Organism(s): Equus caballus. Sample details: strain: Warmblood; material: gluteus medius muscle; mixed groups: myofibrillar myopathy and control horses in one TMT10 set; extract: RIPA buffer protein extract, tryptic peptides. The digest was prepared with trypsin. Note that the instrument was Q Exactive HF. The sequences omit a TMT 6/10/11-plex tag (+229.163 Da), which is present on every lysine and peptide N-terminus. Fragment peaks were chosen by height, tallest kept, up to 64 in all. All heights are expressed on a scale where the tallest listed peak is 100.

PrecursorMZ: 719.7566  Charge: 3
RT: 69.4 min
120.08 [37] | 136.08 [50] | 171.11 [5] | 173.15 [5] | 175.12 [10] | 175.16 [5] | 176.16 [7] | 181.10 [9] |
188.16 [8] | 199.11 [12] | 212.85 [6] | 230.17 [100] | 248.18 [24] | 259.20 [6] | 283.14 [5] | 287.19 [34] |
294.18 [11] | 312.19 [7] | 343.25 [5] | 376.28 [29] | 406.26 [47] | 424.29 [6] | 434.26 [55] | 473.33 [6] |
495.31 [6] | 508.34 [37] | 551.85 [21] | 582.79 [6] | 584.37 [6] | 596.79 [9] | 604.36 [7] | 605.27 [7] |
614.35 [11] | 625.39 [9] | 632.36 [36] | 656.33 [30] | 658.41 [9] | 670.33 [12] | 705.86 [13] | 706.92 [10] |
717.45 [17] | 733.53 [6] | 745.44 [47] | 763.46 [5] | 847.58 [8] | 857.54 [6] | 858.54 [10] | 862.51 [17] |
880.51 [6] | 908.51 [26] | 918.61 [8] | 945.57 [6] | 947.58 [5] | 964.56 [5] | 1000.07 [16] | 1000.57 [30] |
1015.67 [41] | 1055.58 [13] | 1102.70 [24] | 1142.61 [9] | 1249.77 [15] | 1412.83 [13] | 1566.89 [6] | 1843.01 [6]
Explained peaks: 376.28 -> y1; 733.53 -> y2; 847.58 -> y3; 424.29 -> y3^2; 918.61 -> y4; 1015.67 -> y5; 508.34 -> y5^2; 1102.70 -> y6; 551.85 -> y6^2; 1249.77 -> y7; 625.39 -> y7^2; 1412.83 -> y8; 706.92 -> y8^2; 763.46 -> y9^2; 862.51 -> y11^2; 287.19 -> b1; 434.26 -> b2; 632.36 -> b4; 745.44 -> b5; 908.51 -> b6; 1055.58 -> b7; 1142.61 -> b8; 614.35 -> b4-H2O; 259.20 -> a1; 406.26 -> a2; 604.36 -> a4; 717.45 -> a5; 880.51 -> a6; 171.11 -> internal PT-CO; 181.10 -> internal PT-H2O; 199.11 -> internal PT; 294.18 -> internal PTI-H2O; 312.19 -> internal PTI; 120.08 -> F immonium; 136.08 -> Y immonium; 230.17 -> whole tag
Proposed sequence: GFPTIYFSPANKK
Chance of being right: 99%
Molecular formula: C95[13C]12H164N19[15N]3O24; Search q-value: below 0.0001; Neutral mass: 2156.248 Da